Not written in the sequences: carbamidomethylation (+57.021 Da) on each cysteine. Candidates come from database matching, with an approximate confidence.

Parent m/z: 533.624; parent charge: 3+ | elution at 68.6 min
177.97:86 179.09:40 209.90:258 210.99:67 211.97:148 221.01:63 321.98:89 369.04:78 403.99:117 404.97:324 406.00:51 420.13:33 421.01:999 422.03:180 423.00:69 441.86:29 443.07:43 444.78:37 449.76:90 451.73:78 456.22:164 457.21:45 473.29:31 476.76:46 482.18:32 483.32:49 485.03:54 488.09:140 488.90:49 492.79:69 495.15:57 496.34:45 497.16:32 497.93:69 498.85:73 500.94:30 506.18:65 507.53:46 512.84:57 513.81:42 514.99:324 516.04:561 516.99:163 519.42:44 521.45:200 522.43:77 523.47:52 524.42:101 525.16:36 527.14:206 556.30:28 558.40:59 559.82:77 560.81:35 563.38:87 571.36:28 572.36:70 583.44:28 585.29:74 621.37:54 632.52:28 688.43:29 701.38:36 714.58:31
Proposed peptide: GNSVVMIEALEPIAR (confidence 0.90)
Modified residues: none
Molecular formula: C69H119N19O22S
Peak annotations:
- y4, 456.22
- y5, 585.29
- y8(2+), 449.76
- b7, 701.38

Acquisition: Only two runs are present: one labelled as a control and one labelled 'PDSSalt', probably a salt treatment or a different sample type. Proteolysis was carried out with trypsin. Ion dissociation was performed by CID. Fragments were measured at unit resolution, so match them within 0.5 m/z.